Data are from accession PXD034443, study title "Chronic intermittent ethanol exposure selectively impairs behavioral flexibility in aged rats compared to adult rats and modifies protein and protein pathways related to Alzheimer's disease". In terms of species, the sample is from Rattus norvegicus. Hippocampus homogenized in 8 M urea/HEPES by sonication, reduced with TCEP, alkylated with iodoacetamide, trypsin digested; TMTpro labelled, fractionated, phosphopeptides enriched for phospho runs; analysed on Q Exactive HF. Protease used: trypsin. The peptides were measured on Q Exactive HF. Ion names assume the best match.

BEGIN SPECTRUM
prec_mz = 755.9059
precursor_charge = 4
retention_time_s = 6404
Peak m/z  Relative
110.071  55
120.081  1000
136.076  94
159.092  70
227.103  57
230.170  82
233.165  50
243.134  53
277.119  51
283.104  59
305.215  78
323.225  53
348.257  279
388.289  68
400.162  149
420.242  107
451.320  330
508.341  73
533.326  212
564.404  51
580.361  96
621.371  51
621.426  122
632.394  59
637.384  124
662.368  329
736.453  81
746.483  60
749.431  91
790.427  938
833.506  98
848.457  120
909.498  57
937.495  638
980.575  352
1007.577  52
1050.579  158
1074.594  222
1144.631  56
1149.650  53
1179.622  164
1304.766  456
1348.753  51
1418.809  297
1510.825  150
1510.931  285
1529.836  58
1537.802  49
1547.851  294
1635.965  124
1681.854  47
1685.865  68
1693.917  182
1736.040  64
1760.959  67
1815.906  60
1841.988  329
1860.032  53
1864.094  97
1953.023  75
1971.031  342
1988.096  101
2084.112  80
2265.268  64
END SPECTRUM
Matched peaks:
120.081: imm(F)
243.134: internal-IE
277.119: internal-EF
305.215: tag ion
420.242: b1
451.320: y1
533.326: b2
564.404: y2
621.426: y3
662.368: b3
736.453: y4
790.427: b4
833.506: y5
909.498: a5
937.495: b5
1050.579: b6
1179.622: b7
1304.766: y9
1418.809: y10
1529.836: y11-H2O
1547.851: y11
1841.988: y13
1953.023: y14-H2O
1971.031: y14
2084.112: y15
Ranked matches:
* (+304.21)-DIEQFIEFFENPAFRPDGLK(+304.21) - 99%
Chemical formula: C129[13C]14H212N28[15N]4O39
Monoisotopic mass: 3019.5941 Da
Error: +0.1 ppm
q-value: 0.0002
Observed mass: 3019.594 Da